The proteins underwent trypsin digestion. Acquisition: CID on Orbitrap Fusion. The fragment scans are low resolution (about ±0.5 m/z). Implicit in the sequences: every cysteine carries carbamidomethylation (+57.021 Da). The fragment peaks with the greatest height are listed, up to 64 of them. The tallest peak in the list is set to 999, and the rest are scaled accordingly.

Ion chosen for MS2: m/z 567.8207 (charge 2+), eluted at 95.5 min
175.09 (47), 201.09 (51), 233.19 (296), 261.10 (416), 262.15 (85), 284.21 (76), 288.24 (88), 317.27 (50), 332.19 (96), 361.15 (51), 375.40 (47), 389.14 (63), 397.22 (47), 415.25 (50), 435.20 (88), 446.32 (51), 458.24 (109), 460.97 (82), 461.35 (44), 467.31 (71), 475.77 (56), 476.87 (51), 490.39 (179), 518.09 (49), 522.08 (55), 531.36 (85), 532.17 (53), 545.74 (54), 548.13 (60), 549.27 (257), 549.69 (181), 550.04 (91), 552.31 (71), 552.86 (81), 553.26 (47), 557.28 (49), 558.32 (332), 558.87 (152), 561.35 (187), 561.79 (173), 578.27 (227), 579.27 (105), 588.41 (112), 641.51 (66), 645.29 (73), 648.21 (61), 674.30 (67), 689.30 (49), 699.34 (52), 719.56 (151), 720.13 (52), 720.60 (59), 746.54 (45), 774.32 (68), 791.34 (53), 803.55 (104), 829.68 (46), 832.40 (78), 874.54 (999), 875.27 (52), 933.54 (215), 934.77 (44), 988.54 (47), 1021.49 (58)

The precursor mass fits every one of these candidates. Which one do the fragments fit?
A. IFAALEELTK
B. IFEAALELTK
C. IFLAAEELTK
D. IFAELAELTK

D

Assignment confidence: 0.99
Peaks accounted for:
- y8, 874.54
- b2, 261.10
- precursor-H2O++, 558.32
- a2, 233.19
- y5, 561.35
- y4, 490.39
- y7, 803.55
- b3, 332.19
- b6, 645.29
- b7, 774.32
- y6, 674.30
- y9, 1021.49
- y3, 361.15
- b9, 988.54
- b4, 461.35